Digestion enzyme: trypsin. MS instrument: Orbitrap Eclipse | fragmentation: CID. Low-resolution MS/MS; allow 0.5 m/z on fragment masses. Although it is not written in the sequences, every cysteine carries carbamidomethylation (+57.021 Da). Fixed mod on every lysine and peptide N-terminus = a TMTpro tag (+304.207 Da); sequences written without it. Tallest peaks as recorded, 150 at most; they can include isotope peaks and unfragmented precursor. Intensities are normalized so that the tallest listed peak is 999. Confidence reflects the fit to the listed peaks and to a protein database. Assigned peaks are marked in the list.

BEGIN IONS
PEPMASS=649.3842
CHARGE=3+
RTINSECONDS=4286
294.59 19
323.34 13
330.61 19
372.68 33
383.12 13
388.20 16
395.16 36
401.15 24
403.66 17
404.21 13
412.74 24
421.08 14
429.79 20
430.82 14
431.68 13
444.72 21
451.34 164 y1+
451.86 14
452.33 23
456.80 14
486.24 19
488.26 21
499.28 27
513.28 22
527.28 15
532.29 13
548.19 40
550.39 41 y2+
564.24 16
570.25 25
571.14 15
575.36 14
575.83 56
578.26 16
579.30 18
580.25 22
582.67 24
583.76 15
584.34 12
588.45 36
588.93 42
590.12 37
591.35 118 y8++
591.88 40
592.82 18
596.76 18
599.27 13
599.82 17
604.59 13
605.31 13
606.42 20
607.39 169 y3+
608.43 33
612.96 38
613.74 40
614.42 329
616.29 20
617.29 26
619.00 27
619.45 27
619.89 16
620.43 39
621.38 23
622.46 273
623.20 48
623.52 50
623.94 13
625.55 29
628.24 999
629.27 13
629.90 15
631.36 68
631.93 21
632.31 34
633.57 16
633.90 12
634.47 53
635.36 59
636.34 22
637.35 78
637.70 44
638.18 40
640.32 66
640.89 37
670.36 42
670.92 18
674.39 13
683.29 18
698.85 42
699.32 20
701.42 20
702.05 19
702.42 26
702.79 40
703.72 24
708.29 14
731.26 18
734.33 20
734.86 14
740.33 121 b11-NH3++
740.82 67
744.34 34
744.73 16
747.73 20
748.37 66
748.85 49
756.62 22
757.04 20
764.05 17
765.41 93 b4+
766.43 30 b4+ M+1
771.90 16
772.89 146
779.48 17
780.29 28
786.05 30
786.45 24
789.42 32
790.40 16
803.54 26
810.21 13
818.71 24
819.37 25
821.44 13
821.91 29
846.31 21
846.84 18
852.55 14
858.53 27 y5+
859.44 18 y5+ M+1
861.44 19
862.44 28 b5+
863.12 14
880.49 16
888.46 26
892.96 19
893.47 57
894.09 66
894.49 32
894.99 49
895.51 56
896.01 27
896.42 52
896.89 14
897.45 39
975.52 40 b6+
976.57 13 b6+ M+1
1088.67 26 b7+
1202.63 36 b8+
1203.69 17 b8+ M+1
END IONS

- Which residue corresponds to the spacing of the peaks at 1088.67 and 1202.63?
  That is a gap of 113.96, so it matches asparagine (N) (residue mass 114.04).

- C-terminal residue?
  Lysine, K.

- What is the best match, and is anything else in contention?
  M(+15.99)ALEPLLNHGVK (confidence 0.99)